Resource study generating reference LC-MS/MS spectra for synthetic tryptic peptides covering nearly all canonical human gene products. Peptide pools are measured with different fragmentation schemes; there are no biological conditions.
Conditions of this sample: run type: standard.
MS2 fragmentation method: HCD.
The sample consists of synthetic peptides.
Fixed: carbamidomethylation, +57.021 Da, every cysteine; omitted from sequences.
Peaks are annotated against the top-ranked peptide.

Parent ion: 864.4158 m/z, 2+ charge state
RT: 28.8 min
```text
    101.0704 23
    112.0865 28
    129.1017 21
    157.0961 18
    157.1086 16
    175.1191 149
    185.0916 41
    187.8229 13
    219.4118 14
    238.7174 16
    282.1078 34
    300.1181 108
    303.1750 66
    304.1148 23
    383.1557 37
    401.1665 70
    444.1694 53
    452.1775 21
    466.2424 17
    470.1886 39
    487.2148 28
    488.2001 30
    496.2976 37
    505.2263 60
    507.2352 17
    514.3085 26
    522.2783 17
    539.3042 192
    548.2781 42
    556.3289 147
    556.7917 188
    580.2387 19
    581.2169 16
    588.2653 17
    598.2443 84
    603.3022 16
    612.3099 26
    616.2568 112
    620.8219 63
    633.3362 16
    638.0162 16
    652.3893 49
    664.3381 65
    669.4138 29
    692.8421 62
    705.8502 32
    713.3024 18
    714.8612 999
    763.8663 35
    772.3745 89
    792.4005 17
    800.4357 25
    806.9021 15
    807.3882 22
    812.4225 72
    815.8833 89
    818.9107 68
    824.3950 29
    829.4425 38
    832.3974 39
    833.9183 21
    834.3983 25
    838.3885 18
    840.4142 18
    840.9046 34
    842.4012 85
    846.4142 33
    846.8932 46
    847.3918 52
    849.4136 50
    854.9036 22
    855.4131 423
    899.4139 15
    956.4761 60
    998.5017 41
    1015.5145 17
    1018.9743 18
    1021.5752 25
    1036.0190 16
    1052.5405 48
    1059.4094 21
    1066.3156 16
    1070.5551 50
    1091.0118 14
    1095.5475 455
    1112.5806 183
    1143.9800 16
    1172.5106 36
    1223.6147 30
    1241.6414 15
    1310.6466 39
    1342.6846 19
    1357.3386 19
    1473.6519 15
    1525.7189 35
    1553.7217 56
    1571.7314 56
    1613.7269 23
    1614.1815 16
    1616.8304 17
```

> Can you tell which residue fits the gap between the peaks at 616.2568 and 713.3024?
A gap of 97.0456 fits proline (P), residue mass 97.0528.

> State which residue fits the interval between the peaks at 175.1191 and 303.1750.
The gap is 128.0559, which matches glutamine (Q), residue mass 128.0586.

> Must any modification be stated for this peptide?
None.

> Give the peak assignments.
y1 175.1191
y2 303.1750
y4 556.3289
y5 669.4138
y6 829.4425
y7 1015.5145
y8 1112.5806
y8²⁺ 556.7917
y9²⁺ 620.8219
y10²⁺ 664.3381
y11²⁺ 714.8612
y12²⁺ 772.3745
y13²⁺ 815.8833
b2 185.0916
b3 300.1181
b4 401.1665
b5 488.2001
b6 616.2568
b7 713.3024
b9 1059.4094
b10 1172.5106
b13 1553.7217
y1-H2O 157.1086
y4-NH3 539.3042
y5-NH3 652.3893
y6-NH3 812.4225
y7-NH3 998.5017
y8-NH3 1095.5475
y8-NH3²⁺ 548.2781
y9-NH3 1223.6147
y9-NH3²⁺ 612.3099
y10-NH3 1310.6466
y11-H2O²⁺ 705.8502
y12-H2O 1525.7189
y12-NH3²⁺ 763.8663
y13-NH3 1613.7269
y13-NH3²⁺ 807.3882
b3-H2O 282.1078
b4-H2O 383.1557
b5-H2O 470.1886
b6-H2O 598.2443
a2 157.0961
a6 588.2653
p-H2O²⁺ 855.4131
int(SDT) 304.1148
int(PWC) 444.1694
immonium Q 101.0704
immonium R-NH3 112.0865

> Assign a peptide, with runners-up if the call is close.
  PSDTSQPWCIPRQR [firm]

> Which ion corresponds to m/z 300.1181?
Identity of m/z 300.1181: b3 - the first 3 residues (PSD), charge 1+.

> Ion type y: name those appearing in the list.
y1, y2, y4, y5, y6, y7, y8, y9, y10, y11, y12 and y13.

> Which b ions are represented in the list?
b2, b3, b4, b5, b6, b7, b9, b10 and b13.

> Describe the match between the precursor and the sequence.
Theoretical m/z = 864.4177, thus error = -2.3 ppm.